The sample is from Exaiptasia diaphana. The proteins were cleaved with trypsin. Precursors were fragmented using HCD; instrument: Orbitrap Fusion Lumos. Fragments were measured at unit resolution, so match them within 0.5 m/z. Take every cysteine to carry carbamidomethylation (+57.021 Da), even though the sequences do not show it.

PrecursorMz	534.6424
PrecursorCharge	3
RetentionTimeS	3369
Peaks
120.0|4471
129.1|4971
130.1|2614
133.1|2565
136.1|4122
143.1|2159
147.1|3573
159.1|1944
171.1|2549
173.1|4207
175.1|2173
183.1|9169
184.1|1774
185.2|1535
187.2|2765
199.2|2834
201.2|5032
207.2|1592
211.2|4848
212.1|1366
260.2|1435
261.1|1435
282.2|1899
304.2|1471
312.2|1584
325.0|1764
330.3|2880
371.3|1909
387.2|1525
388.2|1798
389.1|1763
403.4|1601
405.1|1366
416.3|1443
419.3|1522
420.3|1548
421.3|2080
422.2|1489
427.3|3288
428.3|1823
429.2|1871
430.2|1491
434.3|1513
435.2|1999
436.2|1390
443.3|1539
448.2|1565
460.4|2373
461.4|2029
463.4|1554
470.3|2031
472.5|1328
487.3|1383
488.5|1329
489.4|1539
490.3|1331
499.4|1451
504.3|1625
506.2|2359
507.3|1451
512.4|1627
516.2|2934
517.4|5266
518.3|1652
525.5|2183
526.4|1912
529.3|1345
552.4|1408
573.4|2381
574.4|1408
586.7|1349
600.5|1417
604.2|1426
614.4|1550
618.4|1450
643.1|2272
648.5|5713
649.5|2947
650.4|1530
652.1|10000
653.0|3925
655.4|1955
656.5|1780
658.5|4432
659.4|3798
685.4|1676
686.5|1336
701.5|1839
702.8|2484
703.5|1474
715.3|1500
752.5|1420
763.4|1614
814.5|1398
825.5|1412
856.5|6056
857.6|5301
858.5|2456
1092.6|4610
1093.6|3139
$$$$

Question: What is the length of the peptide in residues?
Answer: 14 residues.

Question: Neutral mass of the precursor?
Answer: 1600.905 Da, which is the difference m/z − 1.00728 multiplied by 3.

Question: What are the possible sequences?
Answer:
1) ISVPLTDIDPYKLK	confident, 99%

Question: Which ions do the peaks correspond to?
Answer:
mz,ion
129.1,y1-H2O
136.1,Y immonium
147.1,y1
173.1,a2
183.1,b2-H2O
201.2,b2
260.2,y2
282.2,b3-H2O
388.2,y3
420.3,b8++
517.4,b10-H2O++
648.5,y5
649.5,y5 M+1
652.1,y11++
701.5,y12++
763.4,y6
1092.6,y9
1093.6,y9 M+1